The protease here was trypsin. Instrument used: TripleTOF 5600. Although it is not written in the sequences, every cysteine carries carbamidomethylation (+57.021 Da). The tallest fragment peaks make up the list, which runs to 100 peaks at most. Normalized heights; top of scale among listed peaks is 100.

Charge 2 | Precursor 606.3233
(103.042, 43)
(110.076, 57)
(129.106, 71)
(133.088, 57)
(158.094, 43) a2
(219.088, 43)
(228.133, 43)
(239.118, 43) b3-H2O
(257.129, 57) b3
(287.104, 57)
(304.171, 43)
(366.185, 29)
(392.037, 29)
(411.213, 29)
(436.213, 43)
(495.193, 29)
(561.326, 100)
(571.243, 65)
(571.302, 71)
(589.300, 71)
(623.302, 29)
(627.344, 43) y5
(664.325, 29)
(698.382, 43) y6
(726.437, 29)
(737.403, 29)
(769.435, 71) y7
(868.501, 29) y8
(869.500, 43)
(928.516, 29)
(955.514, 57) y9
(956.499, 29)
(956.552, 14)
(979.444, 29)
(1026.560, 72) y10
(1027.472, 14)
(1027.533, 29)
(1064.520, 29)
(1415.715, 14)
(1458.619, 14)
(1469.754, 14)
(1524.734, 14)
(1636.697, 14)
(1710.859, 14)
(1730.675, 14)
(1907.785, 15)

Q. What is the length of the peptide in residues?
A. The peptide has 12 residues.

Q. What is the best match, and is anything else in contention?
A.
- NAASVAAFGYLK 99%